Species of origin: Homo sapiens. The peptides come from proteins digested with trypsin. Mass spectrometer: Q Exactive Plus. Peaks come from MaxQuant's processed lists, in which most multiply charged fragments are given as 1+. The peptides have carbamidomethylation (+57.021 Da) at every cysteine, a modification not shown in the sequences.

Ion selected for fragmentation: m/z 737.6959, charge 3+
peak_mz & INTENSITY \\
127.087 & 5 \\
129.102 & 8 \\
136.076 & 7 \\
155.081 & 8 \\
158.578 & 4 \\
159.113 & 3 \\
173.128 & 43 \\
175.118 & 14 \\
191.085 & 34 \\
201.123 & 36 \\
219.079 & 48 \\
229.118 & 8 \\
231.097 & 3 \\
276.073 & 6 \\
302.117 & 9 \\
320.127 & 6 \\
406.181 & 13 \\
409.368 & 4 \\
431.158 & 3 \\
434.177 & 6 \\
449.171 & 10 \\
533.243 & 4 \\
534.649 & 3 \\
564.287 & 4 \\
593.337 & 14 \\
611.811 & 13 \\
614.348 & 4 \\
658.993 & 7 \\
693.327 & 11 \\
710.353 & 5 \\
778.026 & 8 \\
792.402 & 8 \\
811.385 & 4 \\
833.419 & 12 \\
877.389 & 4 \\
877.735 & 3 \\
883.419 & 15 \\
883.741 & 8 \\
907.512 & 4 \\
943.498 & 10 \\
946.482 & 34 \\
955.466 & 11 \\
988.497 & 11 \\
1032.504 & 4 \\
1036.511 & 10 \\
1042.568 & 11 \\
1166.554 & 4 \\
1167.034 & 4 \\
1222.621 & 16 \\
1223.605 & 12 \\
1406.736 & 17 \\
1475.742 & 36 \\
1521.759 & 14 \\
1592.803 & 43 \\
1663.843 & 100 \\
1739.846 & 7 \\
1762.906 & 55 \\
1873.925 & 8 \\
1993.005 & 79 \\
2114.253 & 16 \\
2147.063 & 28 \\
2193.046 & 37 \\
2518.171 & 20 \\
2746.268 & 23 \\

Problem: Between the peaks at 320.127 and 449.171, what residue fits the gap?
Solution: The observed gap, 129.044, agrees with the residue mass of glutamate (E), 129.043.

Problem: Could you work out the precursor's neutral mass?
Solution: Subtract 1.00728 from the m/z and multiply the result by 3: 2210.066 Da.

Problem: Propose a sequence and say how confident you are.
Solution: M[+15.9949]ATEVAADALGEEWKGYVVR
How sure: confident, 99%
Other contenders: none

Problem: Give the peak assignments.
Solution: 1663.843 = y15 | 1993.005 = y18 | 1762.906 = y16 | 219.079 = b2 | 1592.803 = y14 | 201.123 = EV-CO internal | 191.085 = a2 | 946.482 = y17++ | 1406.736 = y12 | 1222.621 = y10 | 1521.759 = y13 | 593.337 = y5 | 175.118 = y1 | 611.811 = y10++ | 988.497 = y18-NH3++ | 449.171 = b4 | 302.117 = b3-H2O | 1873.925 = y17-H2O | 155.081 = b2-CH4SO | 229.118 = EV internal | 136.076 = Y immonium | 320.127 = b3 | 907.512 = y7 | 231.097 = TE internal | 431.158 = b4-H2O

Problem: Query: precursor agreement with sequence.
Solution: Calculation gives m/z 737.6965, hence an error of -0.9 ppm.

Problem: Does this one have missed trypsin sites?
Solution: 1 (after K15).

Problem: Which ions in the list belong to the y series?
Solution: y1, y5, y7, y10, y12, y13, y14, y15, y16, y17 and y18.